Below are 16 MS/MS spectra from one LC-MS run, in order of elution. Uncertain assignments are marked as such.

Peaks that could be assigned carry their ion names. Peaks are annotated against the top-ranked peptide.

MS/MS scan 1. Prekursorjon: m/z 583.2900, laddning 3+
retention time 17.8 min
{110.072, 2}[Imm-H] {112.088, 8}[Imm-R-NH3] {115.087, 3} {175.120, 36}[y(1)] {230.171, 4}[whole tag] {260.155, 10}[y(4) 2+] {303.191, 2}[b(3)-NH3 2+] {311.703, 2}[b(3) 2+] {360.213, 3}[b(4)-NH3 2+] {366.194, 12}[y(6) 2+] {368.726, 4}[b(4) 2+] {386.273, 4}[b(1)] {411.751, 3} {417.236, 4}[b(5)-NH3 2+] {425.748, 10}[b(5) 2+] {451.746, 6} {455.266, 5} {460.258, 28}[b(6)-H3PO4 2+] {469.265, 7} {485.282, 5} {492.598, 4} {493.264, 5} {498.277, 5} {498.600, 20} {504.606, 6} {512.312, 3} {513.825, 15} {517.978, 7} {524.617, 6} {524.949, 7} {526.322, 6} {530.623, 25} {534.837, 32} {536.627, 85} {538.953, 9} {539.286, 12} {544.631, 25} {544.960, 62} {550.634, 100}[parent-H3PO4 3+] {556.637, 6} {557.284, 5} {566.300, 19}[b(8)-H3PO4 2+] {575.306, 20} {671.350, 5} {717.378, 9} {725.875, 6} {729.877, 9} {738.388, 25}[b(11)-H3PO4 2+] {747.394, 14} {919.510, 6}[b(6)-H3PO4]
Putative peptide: [TMT6plex]-RVHNNS[Phospho]PDTSRR
Estimated confidence: 95%
Mods: a TMT 6/10/11-plex tag on the N-terminus and phosphorylation on S6; Protein: BUD13 homolog (BUD13, Q9BRD0); Location: 243-254; Taxon: Homo sapiens

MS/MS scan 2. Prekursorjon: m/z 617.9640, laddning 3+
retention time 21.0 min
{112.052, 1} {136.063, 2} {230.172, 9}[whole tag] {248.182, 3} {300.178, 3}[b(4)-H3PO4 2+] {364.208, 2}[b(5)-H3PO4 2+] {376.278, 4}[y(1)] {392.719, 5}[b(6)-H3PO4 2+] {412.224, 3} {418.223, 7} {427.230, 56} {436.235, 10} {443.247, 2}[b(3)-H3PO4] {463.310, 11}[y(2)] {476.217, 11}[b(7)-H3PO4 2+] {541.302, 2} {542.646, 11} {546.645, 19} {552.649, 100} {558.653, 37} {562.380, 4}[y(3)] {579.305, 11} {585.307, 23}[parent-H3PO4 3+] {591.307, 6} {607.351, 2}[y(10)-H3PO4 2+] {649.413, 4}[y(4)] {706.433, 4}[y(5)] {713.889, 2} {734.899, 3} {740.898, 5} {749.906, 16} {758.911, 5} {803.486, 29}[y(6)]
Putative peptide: [TMT6plex]-GSS[Phospho]RQGS[Phospho]PGSVSK[TMT6plex]
Estimated confidence: 60%
Also possible: [TMT6plex]-GS[Phospho]SRQGS[Phospho]PGSVSK[TMT6plex] (prob. 40%)
These differ only in where the modification sits.
Protein: Insulin-like growth factor 2 mRNA-binding protein 3 (IGF2BP3, O00425); Location: 178-190; Taxon: Homo sapiens

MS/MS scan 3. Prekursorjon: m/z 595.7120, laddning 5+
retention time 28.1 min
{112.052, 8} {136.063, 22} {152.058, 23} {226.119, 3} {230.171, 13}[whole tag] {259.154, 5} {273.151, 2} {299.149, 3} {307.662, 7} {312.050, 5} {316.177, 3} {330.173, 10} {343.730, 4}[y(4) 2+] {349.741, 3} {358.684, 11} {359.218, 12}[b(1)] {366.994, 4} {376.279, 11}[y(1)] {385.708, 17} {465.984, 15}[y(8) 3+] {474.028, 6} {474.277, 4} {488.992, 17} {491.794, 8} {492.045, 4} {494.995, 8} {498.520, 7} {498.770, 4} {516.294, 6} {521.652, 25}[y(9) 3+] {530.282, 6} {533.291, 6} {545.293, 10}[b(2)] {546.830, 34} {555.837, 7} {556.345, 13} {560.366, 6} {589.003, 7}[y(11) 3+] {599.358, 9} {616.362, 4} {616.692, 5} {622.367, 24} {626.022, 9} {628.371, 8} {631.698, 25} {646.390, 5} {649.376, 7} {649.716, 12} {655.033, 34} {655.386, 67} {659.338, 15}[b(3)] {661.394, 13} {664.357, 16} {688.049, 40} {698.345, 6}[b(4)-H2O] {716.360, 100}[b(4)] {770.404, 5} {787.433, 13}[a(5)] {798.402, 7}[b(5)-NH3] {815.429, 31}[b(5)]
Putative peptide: [TMT6plex]-EWNGVVS[Phospho]ESDS[Phospho]PVK[TMT6plex]RPGRK[TMT6plex]
Estimated confidence: 40%
Also possible: [TMT6plex]-EWNGVVSES[Phospho]DS[Phospho]PVK[TMT6plex]RPGRK[TMT6plex] (prob. 30%); [TMT6plex]-EWNGVVS[Phospho]ES[Phospho]DSPVK[TMT6plex]RPGRK[TMT6plex] (prob. 25%)
These differ only in where the modification sits.
Protein: DNA ligase 1 (LIG1, P18858); Location: 41-59; Taxon: Homo sapiens

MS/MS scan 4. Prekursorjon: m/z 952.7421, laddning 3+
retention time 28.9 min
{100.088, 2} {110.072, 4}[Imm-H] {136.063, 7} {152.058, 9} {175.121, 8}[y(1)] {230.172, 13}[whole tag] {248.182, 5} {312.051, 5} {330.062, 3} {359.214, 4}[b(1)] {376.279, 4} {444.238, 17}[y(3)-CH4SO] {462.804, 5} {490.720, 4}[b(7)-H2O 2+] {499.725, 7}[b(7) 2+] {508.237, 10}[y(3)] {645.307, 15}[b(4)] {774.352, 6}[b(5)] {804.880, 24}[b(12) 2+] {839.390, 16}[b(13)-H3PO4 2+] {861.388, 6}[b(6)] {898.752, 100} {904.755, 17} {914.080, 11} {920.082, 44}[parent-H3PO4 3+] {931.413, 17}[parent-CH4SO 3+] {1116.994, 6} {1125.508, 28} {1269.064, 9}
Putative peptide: [TMT6plex]-ENGDESHLPERDS[Phospho]LSEEDWM[Oxidation]R
Estimated confidence: 80%
Also possible: [TMT6plex]-ENGDESHLPERDSLS[Phospho]EEDWM[Oxidation]R (prob. 10%)
These differ only in where the modification sits.
Protein: Secretogranin-2 (SCG2, P13521); Location: 92-112; Taxon: Homo sapiens

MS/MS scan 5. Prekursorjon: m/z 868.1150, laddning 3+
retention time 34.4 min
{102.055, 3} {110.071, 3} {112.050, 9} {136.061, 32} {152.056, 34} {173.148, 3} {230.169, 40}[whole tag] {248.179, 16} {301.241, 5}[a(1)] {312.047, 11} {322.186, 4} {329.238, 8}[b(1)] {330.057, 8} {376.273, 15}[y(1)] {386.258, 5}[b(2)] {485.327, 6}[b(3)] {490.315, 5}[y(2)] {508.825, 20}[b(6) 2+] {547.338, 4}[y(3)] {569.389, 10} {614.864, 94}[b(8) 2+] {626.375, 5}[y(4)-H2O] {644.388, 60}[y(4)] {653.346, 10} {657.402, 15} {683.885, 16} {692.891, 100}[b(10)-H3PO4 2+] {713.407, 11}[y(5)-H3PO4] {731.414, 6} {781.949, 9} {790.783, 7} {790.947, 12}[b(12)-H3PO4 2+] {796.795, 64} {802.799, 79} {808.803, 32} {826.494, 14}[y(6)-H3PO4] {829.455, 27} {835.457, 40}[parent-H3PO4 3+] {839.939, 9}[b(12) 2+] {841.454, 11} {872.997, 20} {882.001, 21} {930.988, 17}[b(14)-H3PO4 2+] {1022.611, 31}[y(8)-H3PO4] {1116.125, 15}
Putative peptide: [TMT6plex]-VGVSSK[TMT6plex]PDSS[Phospho]PVLS[Phospho]PGNK[TMT6plex]
Estimated confidence: 85%
Also possible: [TMT6plex]-VGVSSK[TMT6plex]PDS[Phospho]SPVLS[Phospho]PGNK[TMT6plex] (prob. 10%)
These differ only in where the modification sits.
Mods: a TMT 6/10/11-plex tag on the N-terminus, a TMT 6/10/11-plex tag on K6, phosphorylation on S10, phosphorylation on S14 and a TMT 6/10/11-plex tag on K18; Protein: Misshapen-like kinase 1 (MINK1, Q8N4C8); Location: 769-786; Taxon: Homo sapiens

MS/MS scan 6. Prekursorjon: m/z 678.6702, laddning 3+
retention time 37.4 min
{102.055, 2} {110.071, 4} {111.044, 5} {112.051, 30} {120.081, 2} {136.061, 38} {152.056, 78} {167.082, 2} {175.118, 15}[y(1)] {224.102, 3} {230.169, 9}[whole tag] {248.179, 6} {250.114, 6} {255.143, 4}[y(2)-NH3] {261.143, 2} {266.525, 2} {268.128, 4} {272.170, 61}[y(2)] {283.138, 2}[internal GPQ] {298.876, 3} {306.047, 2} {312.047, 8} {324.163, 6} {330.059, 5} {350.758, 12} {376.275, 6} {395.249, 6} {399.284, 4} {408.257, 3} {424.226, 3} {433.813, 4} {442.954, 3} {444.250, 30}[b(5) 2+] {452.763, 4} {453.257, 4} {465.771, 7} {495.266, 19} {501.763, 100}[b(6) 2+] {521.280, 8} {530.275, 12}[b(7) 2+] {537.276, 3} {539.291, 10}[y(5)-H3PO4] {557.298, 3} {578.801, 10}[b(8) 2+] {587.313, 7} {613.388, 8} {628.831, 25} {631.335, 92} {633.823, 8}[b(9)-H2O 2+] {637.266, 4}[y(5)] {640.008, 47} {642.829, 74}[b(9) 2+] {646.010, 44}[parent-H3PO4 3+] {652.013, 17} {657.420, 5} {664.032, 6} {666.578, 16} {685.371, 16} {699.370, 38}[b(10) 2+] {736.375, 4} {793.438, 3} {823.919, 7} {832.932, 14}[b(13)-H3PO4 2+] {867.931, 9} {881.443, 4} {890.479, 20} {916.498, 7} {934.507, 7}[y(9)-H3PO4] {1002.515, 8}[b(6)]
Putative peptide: [TMT6plex]-LRLC[Carbamidomethyl]DDGPQLPTS[Phospho]PR
Estimated confidence: 98%
Mods: a TMT 6/10/11-plex tag on the N-terminus, carbamidomethylation on C4 and phosphorylation on S13; Protein: Vinexin (SORBS3, O60504); Location: 518-532; Taxon: Homo sapiens

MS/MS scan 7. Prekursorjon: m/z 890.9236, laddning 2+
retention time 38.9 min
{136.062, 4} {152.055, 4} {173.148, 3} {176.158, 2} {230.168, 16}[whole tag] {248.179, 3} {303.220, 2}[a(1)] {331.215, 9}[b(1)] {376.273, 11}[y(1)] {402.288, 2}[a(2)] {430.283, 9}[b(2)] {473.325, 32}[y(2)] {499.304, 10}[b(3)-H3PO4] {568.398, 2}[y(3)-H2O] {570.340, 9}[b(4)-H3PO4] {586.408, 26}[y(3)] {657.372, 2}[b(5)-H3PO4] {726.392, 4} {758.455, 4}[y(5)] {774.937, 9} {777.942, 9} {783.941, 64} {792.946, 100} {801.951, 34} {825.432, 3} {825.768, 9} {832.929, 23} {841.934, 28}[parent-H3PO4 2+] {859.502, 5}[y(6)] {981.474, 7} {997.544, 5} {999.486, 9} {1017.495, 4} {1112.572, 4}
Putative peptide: [TMT6plex]-TVS[Phospho]ASS[Phospho]TGDLPK[TMT6plex]
Estimated confidence: 90%
Also possible: [TMT6plex]-TVSAS[Phospho]S[Phospho]TGDLPK[TMT6plex] (prob. 5%)
These differ only in where the modification sits.
Mods: a TMT 6/10/11-plex tag on the N-terminus, phosphorylation on S3, phosphorylation on S6 and a TMT 6/10/11-plex tag on K12; Protein: SRSF protein kinase 2 (SRPK2, P78362); Location: 492-503; Taxon: Homo sapiens

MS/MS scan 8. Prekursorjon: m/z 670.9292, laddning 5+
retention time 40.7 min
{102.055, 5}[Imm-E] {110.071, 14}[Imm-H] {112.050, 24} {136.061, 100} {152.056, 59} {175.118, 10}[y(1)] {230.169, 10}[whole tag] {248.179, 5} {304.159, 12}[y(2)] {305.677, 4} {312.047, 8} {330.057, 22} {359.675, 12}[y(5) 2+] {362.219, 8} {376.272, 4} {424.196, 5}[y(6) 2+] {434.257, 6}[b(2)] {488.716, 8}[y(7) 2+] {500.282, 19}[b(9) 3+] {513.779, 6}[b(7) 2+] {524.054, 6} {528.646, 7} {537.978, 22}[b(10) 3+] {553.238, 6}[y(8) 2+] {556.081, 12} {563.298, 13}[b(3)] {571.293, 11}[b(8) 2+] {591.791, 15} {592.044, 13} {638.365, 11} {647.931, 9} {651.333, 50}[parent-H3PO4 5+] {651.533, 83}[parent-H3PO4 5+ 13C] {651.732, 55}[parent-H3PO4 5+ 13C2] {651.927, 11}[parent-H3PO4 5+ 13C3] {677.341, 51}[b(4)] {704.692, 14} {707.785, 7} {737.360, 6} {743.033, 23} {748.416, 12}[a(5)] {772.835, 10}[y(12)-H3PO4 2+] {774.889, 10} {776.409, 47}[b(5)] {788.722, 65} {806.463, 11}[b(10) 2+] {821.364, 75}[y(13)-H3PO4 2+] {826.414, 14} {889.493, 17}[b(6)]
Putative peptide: [TMT6plex]-GFENVIHDK[TMT6plex]LPLQES[Phospho]EEEEREER
Estimated confidence: 99%
Mods: a TMT 6/10/11-plex tag on the N-terminus, a TMT 6/10/11-plex tag on K9 and phosphorylation on S15; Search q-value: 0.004; Protein: Nuclear autoantigen Sp-100 (SP100, P23497); Location: 143-165; Taxon: Homo sapiens

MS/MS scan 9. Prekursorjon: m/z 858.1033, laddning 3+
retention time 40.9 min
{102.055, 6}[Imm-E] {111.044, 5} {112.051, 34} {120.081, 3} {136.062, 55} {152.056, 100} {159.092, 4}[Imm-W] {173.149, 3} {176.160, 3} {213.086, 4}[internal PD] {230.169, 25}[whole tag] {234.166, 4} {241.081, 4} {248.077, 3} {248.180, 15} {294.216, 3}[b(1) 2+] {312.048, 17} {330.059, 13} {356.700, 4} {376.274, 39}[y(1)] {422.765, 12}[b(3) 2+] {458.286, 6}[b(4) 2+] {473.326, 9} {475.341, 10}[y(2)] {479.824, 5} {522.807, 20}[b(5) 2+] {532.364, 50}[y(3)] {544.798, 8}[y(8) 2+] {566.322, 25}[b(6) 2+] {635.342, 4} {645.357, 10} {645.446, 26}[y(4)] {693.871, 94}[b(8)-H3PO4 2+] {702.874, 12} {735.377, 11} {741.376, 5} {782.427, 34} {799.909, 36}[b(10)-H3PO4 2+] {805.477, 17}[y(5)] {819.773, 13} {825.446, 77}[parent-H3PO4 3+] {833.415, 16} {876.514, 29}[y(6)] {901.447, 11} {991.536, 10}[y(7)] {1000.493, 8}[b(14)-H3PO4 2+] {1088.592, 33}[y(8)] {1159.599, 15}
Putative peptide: [TMT6plex]-K[TMT6plex]QEAESWS[Phospho]PDAC[Carbamidomethyl]LGVK[TMT6plex]
Estimated confidence: 98%
Mods: a TMT 6/10/11-plex tag on the N-terminus, a TMT 6/10/11-plex tag on K1, phosphorylation on S8, carbamidomethylation on C12 and a TMT 6/10/11-plex tag on K16; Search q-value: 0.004; Protein: Rab5 GDP/GTP exchange factor (RABGEF1, Q9UJ41); Location: 393-408; Taxon: Homo sapiens

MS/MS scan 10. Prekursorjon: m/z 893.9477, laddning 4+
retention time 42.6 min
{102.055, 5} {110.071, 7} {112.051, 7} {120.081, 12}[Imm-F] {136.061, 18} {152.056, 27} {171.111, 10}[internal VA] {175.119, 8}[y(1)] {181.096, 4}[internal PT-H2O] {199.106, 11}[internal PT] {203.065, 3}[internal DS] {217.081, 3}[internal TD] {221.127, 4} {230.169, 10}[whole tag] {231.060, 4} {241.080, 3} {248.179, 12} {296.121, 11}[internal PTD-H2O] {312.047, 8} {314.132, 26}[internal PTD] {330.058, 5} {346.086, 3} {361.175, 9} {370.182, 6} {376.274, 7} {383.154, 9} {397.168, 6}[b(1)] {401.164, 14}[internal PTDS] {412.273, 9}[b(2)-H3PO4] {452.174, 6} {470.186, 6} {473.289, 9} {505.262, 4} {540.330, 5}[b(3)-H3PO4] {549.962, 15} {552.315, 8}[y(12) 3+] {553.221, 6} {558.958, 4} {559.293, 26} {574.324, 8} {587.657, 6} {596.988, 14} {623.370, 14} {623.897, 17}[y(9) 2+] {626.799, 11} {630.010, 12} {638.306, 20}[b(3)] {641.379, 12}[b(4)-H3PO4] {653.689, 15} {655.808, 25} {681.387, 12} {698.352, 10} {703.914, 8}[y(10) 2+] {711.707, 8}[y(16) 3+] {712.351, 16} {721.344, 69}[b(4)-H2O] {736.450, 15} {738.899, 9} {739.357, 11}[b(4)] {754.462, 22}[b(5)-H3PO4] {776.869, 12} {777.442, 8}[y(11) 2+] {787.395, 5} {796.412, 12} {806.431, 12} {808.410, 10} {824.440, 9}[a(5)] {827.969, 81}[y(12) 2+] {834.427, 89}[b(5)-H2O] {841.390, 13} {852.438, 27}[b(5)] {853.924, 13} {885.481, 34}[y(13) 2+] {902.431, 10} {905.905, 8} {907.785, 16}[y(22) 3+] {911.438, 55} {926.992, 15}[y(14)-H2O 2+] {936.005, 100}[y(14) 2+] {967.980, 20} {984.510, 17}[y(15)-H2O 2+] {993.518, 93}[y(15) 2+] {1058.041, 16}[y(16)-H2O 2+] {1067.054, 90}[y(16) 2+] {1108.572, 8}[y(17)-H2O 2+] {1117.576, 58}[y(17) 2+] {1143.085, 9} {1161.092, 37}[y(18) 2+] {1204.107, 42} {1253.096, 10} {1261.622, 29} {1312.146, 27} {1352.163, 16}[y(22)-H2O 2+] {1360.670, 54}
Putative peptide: [TMT6plex]-S[Phospho]LQTLPTDSSTFDTDTFC[Carbamidomethyl]PPRPK[TMT6plex]PVAR
Estimated confidence: 99%
Mods: a TMT 6/10/11-plex tag on the N-terminus, phosphorylation on S1, carbamidomethylation on C18 and a TMT 6/10/11-plex tag on K23; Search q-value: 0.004; Protein: Mitochondrial dynamics protein MIEF1 (MIEF1, Q9NQG6); Location: 94-120; Taxon: Homo sapiens

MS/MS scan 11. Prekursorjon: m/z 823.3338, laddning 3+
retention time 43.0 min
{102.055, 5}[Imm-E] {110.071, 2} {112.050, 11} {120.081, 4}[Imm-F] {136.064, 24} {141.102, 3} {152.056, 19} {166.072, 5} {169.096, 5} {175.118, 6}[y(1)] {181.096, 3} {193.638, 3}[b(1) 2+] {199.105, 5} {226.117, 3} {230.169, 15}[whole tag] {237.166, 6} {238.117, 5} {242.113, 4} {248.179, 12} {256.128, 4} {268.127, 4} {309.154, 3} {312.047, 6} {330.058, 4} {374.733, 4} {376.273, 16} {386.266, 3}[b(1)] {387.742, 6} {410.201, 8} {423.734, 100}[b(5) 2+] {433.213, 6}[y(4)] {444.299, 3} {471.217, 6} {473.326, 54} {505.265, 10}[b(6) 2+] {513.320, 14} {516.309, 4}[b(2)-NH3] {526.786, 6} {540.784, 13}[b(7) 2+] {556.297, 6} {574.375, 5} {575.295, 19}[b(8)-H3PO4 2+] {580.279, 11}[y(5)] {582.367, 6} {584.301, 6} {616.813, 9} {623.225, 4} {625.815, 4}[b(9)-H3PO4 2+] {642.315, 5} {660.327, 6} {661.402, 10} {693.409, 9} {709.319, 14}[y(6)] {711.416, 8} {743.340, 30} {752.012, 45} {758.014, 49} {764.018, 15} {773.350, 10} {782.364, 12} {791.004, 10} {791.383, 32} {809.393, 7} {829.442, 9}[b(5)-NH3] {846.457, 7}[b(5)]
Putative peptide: [TMT6plex]-RFPTDYAS[Phospho]TS[Phospho]EDEFGSNR
Estimated confidence: 75%
Also possible: [TMT6plex]-RFPTDYAST[Phospho]S[Phospho]EDEFGSNR (prob. 20%); [TMT6plex]-RFPTDYAS[Phospho]T[Phospho]SEDEFGSNR (prob. 5%)
These differ only in where the modification sits.
Protein: Centrosomal protein of 170 kDa (CEP170, Q5SW79); Location: 1232-1249; Taxon: Homo sapiens

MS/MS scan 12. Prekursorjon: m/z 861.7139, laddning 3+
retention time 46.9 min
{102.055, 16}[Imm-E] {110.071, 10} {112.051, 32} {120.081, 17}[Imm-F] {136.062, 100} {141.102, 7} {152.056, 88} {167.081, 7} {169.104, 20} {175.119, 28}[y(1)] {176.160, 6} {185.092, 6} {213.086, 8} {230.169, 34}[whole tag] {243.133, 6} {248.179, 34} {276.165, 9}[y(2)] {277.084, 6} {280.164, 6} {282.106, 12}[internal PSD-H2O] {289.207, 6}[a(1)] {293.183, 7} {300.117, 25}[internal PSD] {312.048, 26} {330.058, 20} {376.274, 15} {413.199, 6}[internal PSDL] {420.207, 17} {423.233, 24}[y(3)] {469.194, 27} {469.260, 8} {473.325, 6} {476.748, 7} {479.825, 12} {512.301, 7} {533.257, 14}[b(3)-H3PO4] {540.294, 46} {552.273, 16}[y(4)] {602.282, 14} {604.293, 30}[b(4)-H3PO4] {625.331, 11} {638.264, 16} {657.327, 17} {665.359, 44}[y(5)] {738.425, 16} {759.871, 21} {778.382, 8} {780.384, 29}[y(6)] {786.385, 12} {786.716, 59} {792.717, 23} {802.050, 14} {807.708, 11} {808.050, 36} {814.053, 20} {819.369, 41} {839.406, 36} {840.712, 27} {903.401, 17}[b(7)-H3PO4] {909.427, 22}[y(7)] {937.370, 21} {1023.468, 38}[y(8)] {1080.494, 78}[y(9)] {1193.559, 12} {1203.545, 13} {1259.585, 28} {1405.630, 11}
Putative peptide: [TMT6plex]-SM[Oxidation]S[Phospho]APSDLEM[Oxidation]IGNEDLEFTR
Estimated confidence: 60%
Also possible: [TMT6plex]-S[Phospho]M[Oxidation]SAPSDLEM[Oxidation]IGNEDLEFTR (prob. 20%); [TMT6plex]-SM[Oxidation]SAPS[Phospho]DLEM[Oxidation]IGNEDLEFTR (prob. 15%)
These differ only in where the modification sits.
Protein: Probable E3 ubiquitin-protein ligase HECTD4 (HECTD4, Q9Y4D8); Location: 1105-1124; Taxon: Homo sapiens

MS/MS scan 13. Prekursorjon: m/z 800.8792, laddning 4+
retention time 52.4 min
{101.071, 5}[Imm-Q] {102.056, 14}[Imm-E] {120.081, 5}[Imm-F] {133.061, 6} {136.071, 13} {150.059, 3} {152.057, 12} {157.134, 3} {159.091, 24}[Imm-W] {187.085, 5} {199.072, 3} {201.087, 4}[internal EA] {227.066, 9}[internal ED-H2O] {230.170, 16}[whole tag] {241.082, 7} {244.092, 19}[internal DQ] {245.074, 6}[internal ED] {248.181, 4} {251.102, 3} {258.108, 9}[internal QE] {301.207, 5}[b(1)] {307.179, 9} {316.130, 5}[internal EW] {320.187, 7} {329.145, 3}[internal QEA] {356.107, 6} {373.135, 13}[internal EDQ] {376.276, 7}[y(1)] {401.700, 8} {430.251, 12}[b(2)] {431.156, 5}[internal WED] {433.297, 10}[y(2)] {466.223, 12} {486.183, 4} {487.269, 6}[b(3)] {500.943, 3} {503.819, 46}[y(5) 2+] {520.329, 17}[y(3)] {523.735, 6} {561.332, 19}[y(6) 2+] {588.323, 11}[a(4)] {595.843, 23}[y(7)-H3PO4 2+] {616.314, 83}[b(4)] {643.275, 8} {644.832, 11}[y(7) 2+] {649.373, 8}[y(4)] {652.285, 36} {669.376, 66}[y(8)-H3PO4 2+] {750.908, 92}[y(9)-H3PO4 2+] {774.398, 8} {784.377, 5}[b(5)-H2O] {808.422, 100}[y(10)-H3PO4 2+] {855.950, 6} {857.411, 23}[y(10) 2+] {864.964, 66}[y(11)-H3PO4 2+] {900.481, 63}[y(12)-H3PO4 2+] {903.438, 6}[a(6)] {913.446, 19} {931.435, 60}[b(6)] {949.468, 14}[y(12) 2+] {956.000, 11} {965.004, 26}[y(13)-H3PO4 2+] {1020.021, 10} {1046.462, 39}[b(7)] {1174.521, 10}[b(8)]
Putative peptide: [TMT6plex]-AEGEWEDQEALDYFS[Phospho]DK[TMT6plex]ESGK[TMT6plex]
Estimated confidence: 99%
Mods: a TMT 6/10/11-plex tag on the N-terminus, phosphorylation on S15, a TMT 6/10/11-plex tag on K17 and a TMT 6/10/11-plex tag on K21; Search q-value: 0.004; Protein: Bcl-2-associated transcription factor 1 (BCLAF1, Q9NYF8); Location: 371-391; Taxon: Homo sapiens

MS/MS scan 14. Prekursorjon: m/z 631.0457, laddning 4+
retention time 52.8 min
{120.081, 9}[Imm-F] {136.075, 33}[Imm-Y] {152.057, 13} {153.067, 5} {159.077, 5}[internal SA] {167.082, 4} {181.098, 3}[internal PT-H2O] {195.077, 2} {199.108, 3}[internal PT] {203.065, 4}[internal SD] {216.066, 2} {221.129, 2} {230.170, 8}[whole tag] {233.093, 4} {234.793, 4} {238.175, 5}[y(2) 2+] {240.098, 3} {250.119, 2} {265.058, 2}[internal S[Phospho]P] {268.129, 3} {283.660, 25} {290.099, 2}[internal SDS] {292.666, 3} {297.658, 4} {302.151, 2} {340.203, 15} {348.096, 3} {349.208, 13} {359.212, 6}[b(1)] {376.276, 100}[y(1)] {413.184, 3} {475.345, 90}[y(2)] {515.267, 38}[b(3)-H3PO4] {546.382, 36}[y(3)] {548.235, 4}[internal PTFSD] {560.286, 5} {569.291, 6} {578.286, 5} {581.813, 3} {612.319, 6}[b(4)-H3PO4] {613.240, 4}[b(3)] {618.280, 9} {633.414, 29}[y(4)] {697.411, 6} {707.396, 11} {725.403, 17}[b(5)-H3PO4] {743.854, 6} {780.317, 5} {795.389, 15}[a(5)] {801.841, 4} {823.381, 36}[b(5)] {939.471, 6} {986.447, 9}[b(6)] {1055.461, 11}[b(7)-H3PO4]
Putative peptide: [TMT6plex]-ESS[Phospho]PLYS[Phospho]PTFSDSTSAVK[TMT6plex]
Estimated confidence: 60%
Also possible: [TMT6plex]-ES[Phospho]SPLYS[Phospho]PTFSDSTSAVK[TMT6plex] (prob. 25%); other (prob. 15%)
These differ only in where the modification sits.
Protein: Microtubule-associated protein 1B (MAP1B, P46821); Location: 1791-1808; Taxon: Homo sapiens

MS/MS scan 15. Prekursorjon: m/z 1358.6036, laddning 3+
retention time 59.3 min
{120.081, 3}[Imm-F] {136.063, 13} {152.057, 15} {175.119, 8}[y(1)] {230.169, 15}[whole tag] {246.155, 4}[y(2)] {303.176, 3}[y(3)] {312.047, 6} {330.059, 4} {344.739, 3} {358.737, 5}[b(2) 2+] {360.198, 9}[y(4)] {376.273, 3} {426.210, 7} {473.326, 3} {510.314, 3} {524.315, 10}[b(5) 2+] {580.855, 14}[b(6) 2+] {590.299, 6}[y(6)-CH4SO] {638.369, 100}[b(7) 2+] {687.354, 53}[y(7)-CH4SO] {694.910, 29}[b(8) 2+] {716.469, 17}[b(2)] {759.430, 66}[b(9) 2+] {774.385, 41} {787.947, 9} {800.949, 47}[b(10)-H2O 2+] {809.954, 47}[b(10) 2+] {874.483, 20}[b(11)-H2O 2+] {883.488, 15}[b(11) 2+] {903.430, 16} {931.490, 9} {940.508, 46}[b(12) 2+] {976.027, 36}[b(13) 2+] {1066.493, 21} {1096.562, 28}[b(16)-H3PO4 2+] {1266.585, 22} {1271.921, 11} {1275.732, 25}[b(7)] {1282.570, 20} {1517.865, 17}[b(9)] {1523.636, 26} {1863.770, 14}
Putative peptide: [TMT6plex]-EK[TMT6plex]PSFIDLETFNAGS[Phospho]DVGSDSEYES[Phospho]PFM[Oxidation]GGAR
Estimated confidence: 45%
Also possible: [TMT6plex]-EK[TMT6plex]PSFIDLETFNAGSDVGSDS[Phospho]EYES[Phospho]PFM[Oxidation]GGAR (prob. 10%); [TMT6plex]-EK[TMT6plex]PSFIDLETFNAGSDVGS[Phospho]DSEYES[Phospho]PFM[Oxidation]GGAR (prob. 10%); [TMT6plex]-EK[TMT6plex]PSFIDLETFNAGS[Phospho]DVGSDS[Phospho]EYESPFM[Oxidation]GGAR (prob. 10%); other (prob. 25%)
These differ only in where the modification sits.

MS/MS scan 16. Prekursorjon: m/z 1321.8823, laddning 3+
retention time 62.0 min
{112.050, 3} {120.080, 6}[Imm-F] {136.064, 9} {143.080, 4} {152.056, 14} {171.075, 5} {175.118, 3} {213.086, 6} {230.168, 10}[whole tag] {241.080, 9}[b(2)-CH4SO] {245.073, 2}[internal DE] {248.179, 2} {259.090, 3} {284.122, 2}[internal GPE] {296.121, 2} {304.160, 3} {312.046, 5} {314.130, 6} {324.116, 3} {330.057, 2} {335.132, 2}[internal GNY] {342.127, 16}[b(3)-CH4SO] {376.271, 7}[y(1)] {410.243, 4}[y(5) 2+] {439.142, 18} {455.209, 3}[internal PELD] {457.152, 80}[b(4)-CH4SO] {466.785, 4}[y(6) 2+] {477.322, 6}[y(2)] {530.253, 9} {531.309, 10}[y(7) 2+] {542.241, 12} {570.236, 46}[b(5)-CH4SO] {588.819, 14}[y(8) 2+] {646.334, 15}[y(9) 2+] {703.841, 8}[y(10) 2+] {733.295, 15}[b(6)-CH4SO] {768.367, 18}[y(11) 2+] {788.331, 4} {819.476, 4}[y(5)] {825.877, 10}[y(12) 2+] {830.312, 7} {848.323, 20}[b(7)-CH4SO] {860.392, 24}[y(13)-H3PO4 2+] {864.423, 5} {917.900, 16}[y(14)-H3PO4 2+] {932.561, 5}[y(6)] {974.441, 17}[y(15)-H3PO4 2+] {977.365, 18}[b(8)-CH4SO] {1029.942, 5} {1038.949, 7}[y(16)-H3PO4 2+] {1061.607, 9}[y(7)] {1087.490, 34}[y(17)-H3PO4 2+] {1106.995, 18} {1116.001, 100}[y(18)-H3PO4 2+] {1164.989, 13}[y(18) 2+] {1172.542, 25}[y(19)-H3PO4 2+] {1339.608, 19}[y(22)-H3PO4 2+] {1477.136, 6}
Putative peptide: [Acetyl]-M[Oxidation]DTDLYDEFGNYIGPELDS[Phospho]DEDDDELGRETK[TMT6plex]
Estimated confidence: 99%
Mods: acetylation on the N-terminus, oxidation on M1, phosphorylation on S19 and a TMT 6/10/11-plex tag on K31; Protein: 116 kDa U5 small nuclear ribonucleoprotein component (EFTUD2, Q15029); Location: 1-31; Taxon: Homo sapiens

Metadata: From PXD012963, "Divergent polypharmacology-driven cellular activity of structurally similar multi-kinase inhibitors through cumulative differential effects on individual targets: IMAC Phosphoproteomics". Taxonomy: Homo sapiens. The study compares two structurally related multi-kinase inhibitors, foretinib and cabozantinib, in lung cancer cells to explain their different anticancer activity. This dataset holds IMAC phosphoproteomics of H1155 cells treated with either drug or DMSO in duplicate, with all six samples combined in one TMT 6-plex pool and split into fractions. Proteins were subjected to digestion with trypsin. Instrument of acquisition: Q Exactive.